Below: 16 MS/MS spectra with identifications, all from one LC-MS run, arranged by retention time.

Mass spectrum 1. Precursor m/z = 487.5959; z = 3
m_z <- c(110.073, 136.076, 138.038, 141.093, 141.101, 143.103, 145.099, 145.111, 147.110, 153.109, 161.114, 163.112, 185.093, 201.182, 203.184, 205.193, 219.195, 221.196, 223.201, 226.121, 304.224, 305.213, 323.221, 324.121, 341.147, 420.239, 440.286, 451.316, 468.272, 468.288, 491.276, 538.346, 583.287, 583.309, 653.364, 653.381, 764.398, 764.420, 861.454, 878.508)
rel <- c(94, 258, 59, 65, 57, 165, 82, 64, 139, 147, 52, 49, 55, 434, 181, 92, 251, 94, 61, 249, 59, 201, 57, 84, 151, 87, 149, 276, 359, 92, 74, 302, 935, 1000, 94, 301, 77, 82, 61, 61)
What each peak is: {"y1": 451.316, "y2": 538.346, "y3": 653.381, "b1": 468.272, "b2": 583.309, "y4-17": 764.420, "y5-17": 861.454, "a1": 440.286, "internal-DPQ": 341.147, "imm(Y)": 136.076, "tag ion": 305.213}
Putative peptide: [iTRAQ8plex]-YDPQDSK[iTRAQ8plex] 99%
Chemical formula: C50[13C]14H101N15[15N]2O21 | Error: -7.5 ppm

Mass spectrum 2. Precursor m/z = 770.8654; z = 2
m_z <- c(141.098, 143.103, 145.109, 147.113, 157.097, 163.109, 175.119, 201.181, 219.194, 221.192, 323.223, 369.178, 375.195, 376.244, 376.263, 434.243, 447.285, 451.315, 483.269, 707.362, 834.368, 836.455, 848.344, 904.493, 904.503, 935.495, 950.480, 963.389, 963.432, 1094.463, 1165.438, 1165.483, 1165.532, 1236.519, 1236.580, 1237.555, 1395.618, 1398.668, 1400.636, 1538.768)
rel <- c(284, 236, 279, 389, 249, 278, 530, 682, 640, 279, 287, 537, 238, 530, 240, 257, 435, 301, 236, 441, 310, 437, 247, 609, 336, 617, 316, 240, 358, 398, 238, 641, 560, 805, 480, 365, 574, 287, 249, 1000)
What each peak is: {"y1": 175.119, "y3": 375.195, "y7": 834.368, "y8": 963.432, "y9": 1094.463, "y10": 1165.483, "b1": 376.244, "b2": 447.285, "b4": 707.362, "b9": 1237.555}
Putative peptide: [iTRAQ8plex]-AAMEMQAEAER 99%
Chemical formula: C55[13C]7H105N18[15N]O22S2 | Error: -10.7 ppm

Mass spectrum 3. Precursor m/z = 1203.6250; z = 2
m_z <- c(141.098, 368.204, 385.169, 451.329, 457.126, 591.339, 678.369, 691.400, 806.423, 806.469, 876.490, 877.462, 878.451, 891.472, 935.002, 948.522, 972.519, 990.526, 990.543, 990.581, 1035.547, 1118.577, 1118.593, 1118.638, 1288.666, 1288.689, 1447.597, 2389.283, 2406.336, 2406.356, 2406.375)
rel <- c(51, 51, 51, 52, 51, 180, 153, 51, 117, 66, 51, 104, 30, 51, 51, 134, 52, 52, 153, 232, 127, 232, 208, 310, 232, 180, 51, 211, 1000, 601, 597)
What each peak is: {"y9": 891.472, "y10": 948.522, "y11": 1035.547, "y14": 1288.689, "y20^2+": 972.519, "b3": 591.339, "b4": 678.369, "b5": 806.423, "b6": 877.462, "b7": 990.543, "b8": 1118.593}
Putative peptide: [iTRAQ8plex]-SAQSQALQPGVSGSAGVTTLSR 90%
Chemical formula: C93[13C]7H172N31[15N]O36 | Error: -19.2 ppm

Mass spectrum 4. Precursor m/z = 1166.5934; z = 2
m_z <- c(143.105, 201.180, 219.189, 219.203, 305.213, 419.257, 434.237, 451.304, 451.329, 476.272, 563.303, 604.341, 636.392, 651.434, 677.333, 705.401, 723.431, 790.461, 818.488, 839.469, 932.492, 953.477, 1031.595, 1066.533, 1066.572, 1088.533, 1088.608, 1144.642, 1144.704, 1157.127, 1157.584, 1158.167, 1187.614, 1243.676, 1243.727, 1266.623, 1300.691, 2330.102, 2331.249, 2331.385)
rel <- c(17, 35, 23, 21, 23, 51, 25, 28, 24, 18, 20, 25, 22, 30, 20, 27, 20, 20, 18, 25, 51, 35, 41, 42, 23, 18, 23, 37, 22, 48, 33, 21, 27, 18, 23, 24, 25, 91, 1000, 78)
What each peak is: {"y3": 636.392, "y7": 1066.533, "y9": 1266.623, "b2": 563.303, "b3": 677.333, "b5": 953.477, "b6": 1066.572, "p-18^2+": 1157.584}
Putative peptide: [iTRAQ8plex]-EENLYLTVEEGDQGK[iTRAQ8plex] 90%
Chemical formula: C87[13C]14H162N24[15N]2O36 | Error: -14.3 ppm

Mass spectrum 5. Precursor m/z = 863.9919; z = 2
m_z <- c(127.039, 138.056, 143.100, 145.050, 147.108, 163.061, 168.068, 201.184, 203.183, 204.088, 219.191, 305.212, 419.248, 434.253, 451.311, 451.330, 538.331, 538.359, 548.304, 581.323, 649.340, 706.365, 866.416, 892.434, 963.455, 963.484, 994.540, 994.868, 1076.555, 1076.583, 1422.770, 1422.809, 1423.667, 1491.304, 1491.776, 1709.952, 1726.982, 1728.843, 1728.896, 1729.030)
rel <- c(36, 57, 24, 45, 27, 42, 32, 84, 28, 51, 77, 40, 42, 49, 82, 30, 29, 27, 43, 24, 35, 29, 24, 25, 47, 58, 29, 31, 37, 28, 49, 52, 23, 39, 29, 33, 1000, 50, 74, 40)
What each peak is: {"y1": 451.311, "y2": 538.359, "b1": 419.248, "b2": 548.304, "b3": 649.340, "b4": 706.365, "b5": 892.434, "b6": 963.484, "b7": 1076.555, "p": 1726.982, "tag ion": 305.212}
Putative peptide: [iTRAQ8plex]-NETGWALLSK[iTRAQ8plex] 90%
Chemical formula: C64[13C]14H127N19[15N]2O22 | Error: -10.6 ppm

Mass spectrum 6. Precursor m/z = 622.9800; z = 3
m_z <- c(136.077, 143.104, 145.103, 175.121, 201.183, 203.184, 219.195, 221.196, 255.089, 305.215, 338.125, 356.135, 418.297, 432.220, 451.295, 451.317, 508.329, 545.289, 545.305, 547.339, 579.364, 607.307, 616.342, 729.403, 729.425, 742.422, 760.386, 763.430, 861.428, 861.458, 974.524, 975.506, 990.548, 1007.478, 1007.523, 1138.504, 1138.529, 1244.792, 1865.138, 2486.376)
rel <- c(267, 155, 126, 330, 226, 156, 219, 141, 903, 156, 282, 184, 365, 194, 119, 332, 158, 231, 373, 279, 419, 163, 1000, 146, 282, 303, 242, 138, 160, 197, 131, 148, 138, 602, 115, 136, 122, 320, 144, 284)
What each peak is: {"y1": 175.121, "y3": 432.220, "y4": 545.305, "y5": 616.342, "y6": 729.425, "b1": 418.297, "b2": 547.339, "b6": 1007.478, "b7": 1138.529, "tag ion": 305.215}
Putative peptide: [iTRAQ8plex]-IESEEDMLALQER 99%
Chemical formula: C71[13C]7H131N20[15N]O29S | Error: -8.9 ppm

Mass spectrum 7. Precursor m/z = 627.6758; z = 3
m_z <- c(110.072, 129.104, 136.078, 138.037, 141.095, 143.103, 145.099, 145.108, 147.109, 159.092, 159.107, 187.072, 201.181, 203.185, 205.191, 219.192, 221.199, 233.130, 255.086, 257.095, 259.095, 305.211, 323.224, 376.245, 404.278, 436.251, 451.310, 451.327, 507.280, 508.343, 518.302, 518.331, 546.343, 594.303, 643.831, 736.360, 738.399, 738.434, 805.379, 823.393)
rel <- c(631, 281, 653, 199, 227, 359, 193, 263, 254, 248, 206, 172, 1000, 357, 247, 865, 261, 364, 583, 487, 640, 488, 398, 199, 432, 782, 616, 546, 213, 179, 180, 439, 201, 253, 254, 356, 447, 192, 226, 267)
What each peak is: {"y1": 451.327, "y2": 508.343, "b1": 404.278, "b2": 518.331, "b4": 738.399, "imm(Y)": 136.078}
Putative peptide: [iTRAQ8plex]-VNYGPYIFDGK[iTRAQ8plex] 98%
Chemical formula: C75[13C]14H133N19[15N]2O23 | Error: -12.6 ppm

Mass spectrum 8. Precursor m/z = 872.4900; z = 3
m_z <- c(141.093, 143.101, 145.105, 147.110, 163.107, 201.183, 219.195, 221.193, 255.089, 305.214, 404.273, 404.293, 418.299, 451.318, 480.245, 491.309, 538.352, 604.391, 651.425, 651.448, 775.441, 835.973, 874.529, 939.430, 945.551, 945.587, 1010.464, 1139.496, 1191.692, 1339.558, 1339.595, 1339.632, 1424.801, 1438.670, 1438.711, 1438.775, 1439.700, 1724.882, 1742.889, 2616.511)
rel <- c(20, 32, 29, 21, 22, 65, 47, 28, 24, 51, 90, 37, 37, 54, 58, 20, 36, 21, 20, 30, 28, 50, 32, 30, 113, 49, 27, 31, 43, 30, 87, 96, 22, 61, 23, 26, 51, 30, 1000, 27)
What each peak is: {"y1": 451.318, "y2": 538.352, "y3": 651.425, "y8": 1191.692, "y13^2+": 835.973, "b1": 418.299, "b6": 874.529, "b7": 945.551, "b12": 1424.801, "tag ion": 305.214}
Putative peptide: [iTRAQ8plex]-LAGTQVAPPGLDPETNVLSK[iTRAQ8plex] 90%
Chemical formula: C102[13C]14H195N29[15N]2O36 | Error: -11.8 ppm

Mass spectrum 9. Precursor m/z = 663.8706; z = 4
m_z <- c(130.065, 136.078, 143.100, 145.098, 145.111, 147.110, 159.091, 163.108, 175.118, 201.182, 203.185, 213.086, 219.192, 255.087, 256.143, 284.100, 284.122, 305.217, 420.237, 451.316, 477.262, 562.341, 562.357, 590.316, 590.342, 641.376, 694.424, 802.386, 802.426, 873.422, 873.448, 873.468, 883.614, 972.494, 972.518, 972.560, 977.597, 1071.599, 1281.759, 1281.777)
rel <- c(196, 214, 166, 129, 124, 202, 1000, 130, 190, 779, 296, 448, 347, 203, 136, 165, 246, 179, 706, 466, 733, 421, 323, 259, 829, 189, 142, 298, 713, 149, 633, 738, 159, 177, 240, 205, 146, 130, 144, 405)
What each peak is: {"y1": 451.316, "y2": 883.614, "y5": 1281.777, "b1": 420.237, "b2": 477.262, "b3": 590.342, "b5": 802.426, "b6": 873.468, "b7": 972.518, "b8": 1071.599, "a3": 562.357, "internal-PD": 213.086, "internal-PDA": 284.122, "imm(W)": 159.091}
Putative peptide: [iTRAQ8plex]-DGLPDAVVWNPWDK[iTRAQ8plex]K[iTRAQ8plex] 99%
Chemical formula: C102[13C]21H190N29[15N]3O32 | Error: -11.5 ppm

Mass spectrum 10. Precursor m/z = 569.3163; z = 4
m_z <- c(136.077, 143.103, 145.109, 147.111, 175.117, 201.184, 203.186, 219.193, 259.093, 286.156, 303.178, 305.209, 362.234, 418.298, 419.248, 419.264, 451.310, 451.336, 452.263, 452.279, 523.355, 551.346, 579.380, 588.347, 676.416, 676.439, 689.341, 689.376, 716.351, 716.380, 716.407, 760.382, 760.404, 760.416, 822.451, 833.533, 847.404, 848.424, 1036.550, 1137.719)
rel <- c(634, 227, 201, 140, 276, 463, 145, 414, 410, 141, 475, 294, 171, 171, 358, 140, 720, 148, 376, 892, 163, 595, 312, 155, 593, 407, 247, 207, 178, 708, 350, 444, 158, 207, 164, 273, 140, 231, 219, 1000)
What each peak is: {"y1": 451.310, "y3": 579.380, "y4": 676.439, "b1": 452.279, "b2": 551.346, "b5": 822.451, "b7": 1036.550, "a2": 523.355, "imm(Y)": 136.077, "tag ion": 305.209}
Putative peptide: [iTRAQ8plex]-FVVGDVDLTYNAPGAK[iTRAQ8plex] 90%
Chemical formula: C90[13C]14H164N24[15N]2O30 | Error: -6.9 ppm

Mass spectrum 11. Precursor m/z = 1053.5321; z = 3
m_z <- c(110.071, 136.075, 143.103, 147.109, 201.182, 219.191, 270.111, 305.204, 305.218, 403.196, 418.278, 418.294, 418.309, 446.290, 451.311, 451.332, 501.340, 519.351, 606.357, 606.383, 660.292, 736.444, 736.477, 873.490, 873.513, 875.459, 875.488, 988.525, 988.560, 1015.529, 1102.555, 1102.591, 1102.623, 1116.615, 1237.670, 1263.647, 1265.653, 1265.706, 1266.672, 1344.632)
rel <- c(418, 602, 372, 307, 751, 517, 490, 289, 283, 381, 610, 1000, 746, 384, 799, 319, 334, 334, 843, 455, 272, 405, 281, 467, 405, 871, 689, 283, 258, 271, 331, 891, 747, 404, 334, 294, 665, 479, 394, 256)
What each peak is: {"y1": 451.311, "y4": 736.444, "y5": 873.513, "y6": 988.525, "y8": 1116.615, "y9": 1263.647, "b1": 418.294, "b2": 519.351, "b3": 606.383, "b6": 875.488, "b7": 988.560, "b8": 1102.591, "b9": 1265.653, "b2-18": 501.340, "a9": 1237.670, "internal-PSFA": 403.196, "internal-PGDLNY": 660.292, "imm(H)": 110.071, "imm(Y)": 136.075}
Putative peptide: [iTRAQ8plex]-LTSPGDLNYPSFAVEFGADHGEVK[iTRAQ8plex] 99%
Chemical formula: C129[13C]14H216N34[15N]2O44 | Error: -13.8 ppm

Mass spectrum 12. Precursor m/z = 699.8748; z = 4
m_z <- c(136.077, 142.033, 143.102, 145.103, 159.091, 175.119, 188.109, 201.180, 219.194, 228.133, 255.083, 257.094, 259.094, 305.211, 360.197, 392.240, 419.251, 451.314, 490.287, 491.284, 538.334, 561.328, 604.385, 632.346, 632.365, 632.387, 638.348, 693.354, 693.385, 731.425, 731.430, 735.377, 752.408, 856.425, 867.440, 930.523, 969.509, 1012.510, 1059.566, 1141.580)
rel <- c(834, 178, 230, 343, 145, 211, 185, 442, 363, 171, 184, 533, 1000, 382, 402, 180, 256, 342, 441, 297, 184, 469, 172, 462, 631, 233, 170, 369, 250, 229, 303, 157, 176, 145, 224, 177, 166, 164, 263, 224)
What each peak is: {"y1": 451.314, "y17^2+": 969.509, "b1": 419.251, "b2": 490.287, "b3": 561.328, "b4": 632.365, "b5": 731.430, "b7": 930.523, "b8": 1059.566, "y6-17": 867.440, "internal-GIG": 228.133, "tag ion": 305.211}
Putative peptide: [iTRAQ8plex]-NAAAVQAELLGIGESSPAGSMSK[iTRAQ8plex] 90%
Chemical formula: C105[13C]14H202N32[15N]2O40S | Error: -8.8 ppm

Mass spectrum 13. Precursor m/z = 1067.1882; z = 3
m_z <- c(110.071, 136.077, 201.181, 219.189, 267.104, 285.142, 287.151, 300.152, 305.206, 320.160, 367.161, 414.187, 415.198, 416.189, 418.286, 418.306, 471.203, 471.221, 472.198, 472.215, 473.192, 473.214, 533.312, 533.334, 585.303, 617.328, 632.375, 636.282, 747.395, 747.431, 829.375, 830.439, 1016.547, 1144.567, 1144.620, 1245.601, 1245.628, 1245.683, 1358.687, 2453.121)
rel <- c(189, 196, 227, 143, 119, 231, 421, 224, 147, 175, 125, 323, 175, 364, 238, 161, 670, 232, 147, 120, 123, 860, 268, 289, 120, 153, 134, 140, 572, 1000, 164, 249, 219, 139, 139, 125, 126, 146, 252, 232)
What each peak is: {"y5": 617.328, "y7": 830.439, "y8": 1016.547, "y9": 1144.567, "y10": 1245.628, "y11": 1358.687, "y21": 2453.121, "b1": 418.286, "b2": 533.312, "b3": 632.375, "b4": 747.431, "internal-PPDG": 367.161, "internal-TQW": 416.189, "imm(H)": 110.071}
Putative peptide: [iTRAQ8plex]-IDVDPPDGFVSEHELTQWNVLQSNR 90%
Chemical formula: C134[13C]7H215N38[15N]O46 | Error: -14.4 ppm

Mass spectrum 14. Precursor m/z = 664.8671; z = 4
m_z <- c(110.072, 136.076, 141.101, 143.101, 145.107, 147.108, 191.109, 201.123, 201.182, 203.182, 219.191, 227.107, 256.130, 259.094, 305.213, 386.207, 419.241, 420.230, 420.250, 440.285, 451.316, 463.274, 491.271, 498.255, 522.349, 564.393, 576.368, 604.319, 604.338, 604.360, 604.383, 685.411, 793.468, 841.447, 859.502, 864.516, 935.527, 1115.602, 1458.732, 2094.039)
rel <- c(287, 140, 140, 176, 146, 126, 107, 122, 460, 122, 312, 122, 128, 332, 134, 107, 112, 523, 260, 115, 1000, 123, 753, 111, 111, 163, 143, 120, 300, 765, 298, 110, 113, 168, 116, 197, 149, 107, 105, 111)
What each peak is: {"y1": 451.316, "y2": 564.393, "y6": 864.516, "y7": 935.527, "b1": 420.230, "b2": 491.271, "b3": 604.360, "a2": 463.274, "a3": 576.368, "internal-PASLE": 498.255, "imm(H)": 110.072, "tag ion": 305.213}
Putative peptide: [iTRAQ8plex]-DALPASLEELQHLAGGADIK[iTRAQ8plex] 90%
Chemical formula: C103[13C]14H194N30[15N]2O37 | Error: -11.3 ppm

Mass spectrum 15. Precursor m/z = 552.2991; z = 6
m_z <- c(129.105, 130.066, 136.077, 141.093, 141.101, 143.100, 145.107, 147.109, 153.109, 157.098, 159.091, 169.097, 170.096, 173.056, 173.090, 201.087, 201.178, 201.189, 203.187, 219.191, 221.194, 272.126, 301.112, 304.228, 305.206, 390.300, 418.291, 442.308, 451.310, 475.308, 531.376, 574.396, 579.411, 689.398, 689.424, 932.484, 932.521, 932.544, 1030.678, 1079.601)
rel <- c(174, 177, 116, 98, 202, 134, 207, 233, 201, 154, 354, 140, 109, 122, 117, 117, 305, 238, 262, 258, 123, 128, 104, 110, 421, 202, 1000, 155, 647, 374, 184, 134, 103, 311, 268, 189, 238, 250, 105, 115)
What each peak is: {"y1": 451.310, "y2^2+": 442.308, "y3": 1030.678, "b1": 418.291, "b3": 574.396, "b4": 689.424, "b6": 932.521, "b7": 1079.601, "a1": 390.300, "internal-GVD": 272.126, "internal-GDQ": 301.112, "imm(W)": 159.091}
Putative peptide: [iTRAQ8plex]-LGVDWGFVGDQLEAEGVDSFK[iTRAQ8plex]K[iTRAQ8plex] 90%
Chemical formula: C130[13C]21H234N35[15N]3O44 | Error: -10.5 ppm

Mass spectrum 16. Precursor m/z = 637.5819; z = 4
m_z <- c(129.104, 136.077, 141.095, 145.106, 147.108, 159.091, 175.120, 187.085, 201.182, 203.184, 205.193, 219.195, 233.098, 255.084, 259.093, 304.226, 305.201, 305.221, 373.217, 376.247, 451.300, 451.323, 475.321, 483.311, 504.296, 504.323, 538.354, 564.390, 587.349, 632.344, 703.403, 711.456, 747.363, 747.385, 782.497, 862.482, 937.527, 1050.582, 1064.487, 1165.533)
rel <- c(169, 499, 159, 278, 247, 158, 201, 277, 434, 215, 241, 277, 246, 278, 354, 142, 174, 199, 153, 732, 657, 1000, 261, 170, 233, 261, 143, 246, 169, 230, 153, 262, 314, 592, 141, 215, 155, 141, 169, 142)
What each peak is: {"y2": 564.390, "y3": 711.456, "y4": 782.497, "b1": 376.247, "b2": 504.296, "b4": 747.385, "b7": 1064.487, "b8": 1165.533}
Putative peptide: [iTRAQ8plex]-AQQDMGETMGELGLAFIK[iTRAQ8plex] 90%
Chemical formula: C97[13C]14H183N27[15N]2O34S2 | Error: -13.7 ppm

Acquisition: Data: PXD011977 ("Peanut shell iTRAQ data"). Derived from Arachis hypogaea. Sample conditions: run type: fraction series; material: shell; extract: high-pH reversed-phase peptide fraction; itraq channels: mixed treatment conditions. Cleavage enzyme: trypsin. Instrument for these spectra: TripleTOF 5600.